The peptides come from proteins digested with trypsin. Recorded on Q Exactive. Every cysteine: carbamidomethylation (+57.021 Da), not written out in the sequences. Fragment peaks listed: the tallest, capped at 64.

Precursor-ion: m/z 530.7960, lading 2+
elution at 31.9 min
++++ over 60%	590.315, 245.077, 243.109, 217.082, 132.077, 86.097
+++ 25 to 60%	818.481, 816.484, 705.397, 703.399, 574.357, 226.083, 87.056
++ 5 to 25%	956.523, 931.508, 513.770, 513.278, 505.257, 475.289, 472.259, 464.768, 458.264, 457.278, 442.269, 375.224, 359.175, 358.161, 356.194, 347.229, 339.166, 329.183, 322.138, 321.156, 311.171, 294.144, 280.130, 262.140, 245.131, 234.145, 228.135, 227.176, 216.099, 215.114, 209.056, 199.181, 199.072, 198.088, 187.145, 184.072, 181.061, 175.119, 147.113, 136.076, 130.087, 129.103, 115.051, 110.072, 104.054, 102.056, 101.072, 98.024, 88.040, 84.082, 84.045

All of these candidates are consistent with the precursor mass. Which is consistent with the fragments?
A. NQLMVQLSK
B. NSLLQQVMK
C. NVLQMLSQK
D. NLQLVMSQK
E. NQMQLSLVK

Select A (NQLMVQLSK). Matching the b and y ions to the spectrum gives 9 for A, 1 for B, 2 for C, 4 for D and 3 for E.

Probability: 99%
Fragment annotation:
  86.097 imm(L/I)
  243.109 b2
  705.397 y6
  818.481 y7
  226.083 b2-NH3
  87.056 a1
  574.357 y5
  147.113 y1
  234.145 y2
  129.103 y1-H2O
  347.229 y3
  475.289 y4
  356.194 b3
  359.175 internal MVQ
  101.072 imm(Q)
  84.082 imm(K-NH3)
  84.045 imm(Q-NH3)
  228.135 internal VQ
  329.183 internal QLS
  472.259 internal QLMV
  464.768 y8-H2O(2+)
  130.087 y1-NH3
  311.171 internal QLS-H2O
  458.264 y4-NH3
  339.166 b3-NH3
  104.054 imm(M)
  245.131 internal LM
  457.278 y4-H2O
  215.114 a2